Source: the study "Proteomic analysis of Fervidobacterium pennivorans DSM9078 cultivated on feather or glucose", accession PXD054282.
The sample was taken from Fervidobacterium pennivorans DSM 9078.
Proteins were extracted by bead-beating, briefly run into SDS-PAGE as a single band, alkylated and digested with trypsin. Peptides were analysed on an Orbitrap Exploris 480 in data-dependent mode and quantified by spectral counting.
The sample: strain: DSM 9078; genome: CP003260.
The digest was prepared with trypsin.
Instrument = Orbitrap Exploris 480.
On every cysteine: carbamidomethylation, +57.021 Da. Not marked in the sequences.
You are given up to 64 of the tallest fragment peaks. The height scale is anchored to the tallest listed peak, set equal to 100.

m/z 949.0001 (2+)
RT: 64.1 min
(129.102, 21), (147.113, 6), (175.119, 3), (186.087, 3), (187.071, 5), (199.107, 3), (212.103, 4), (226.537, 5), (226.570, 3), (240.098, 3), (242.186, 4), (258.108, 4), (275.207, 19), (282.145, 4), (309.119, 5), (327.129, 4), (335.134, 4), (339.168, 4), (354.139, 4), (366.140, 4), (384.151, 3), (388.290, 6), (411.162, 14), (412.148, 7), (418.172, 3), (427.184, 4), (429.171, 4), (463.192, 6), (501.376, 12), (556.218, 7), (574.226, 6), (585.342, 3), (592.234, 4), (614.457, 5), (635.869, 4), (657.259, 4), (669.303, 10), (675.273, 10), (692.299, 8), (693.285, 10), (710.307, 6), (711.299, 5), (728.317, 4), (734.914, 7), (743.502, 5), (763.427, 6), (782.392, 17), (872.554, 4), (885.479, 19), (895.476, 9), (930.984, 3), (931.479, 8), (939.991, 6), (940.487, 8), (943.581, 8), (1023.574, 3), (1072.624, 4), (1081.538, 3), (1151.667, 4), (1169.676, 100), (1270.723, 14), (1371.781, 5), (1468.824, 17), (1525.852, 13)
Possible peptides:
#1 EGANGPTTPEAEEILIKK, probability 99%
PTMs: none | Elemental formula: C82H137N21O30 | Mass error: +0.9 ppm | Intensity explained: 66% | From protein: Glutamate dehydrogenase (Ferpe_1357, H9UD41) | Location: 324-341 | Taxon: Fervidobacterium pennivorans | Residues whose order the peaks leave open: E1-G2, A11-E12
Explained peaks: y1 147.113, y2 275.207, y3 388.290, y4 501.376, y5 614.457, y6 743.502, y8 943.581, y9 1072.624, y10 1169.676, y10^2 585.342, y11 1270.723, y11^2 635.869, y12 1371.781, y13 1468.824, y13^2 734.914, y14 1525.852, y14^2 763.427, b2 187.071, b3 258.108, b5 429.171, b8 728.317, y1-H2O 129.102, y10-H2O 1151.667, b3-H2O 240.098, b4-H2O 354.139, b5-H2O 411.162, b5-NH3 412.148, b8-H2O 710.307, b8-NH3 711.299, precursor-H2O^2 939.991, precursor-NH3^2 940.487, AN internal 186.087, PT internal 199.107, IK internal 242.186, PEAE internal 427.184